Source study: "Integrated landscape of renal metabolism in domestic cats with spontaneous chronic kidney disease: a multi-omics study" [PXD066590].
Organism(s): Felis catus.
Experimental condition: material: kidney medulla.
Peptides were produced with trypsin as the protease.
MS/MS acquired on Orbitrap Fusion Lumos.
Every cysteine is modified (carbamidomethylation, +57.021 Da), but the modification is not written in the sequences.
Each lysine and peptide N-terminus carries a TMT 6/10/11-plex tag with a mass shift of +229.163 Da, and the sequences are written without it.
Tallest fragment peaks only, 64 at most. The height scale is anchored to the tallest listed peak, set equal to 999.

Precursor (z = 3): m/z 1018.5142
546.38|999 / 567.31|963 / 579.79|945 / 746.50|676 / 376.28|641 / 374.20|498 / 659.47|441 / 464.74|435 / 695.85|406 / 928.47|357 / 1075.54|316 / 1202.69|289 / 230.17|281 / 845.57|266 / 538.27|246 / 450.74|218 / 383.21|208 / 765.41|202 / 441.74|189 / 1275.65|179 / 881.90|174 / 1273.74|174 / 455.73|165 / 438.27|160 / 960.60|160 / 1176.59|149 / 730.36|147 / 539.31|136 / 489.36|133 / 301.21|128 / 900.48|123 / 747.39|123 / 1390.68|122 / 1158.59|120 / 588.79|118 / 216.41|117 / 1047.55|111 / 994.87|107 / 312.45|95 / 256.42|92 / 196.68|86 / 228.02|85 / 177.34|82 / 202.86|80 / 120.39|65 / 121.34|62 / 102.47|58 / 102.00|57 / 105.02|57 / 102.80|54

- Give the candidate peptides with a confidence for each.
  AHEPTYFTVDCTEAGQGDVSIGIK
Assignment confidence: 99%

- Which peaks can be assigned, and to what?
  230.17 cleaved tag; 301.21 b1; 374.20 b5-H2O 2+; 376.28 y1; 383.21 b5 2+; 438.27 b2; 455.73 b6-H2O 2+; 464.74 b6 2+; 489.36 y2; 538.27 b7 2+; 539.31 a3; 546.38 y3; 567.31 b3; 579.79 b8-H2O 2+; 588.79 b8 2+; 659.47 y4; 695.85 b10 2+; 746.50 y5; 747.39 b5-H2O; 765.41 b5; 845.57 y6; 881.90 b13-H2O 2+; 900.48 a6; 928.47 b6; 960.60 y7; 1047.55 a7; 1075.54 b7; 1158.59 b8-H2O; 1176.59 b8; 1202.69 y10; 1273.74 y11; 1275.65 b9; 1390.68 b10

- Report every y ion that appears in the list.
  y1, y2, y3, y4, y5, y6, y7, y10 and y11.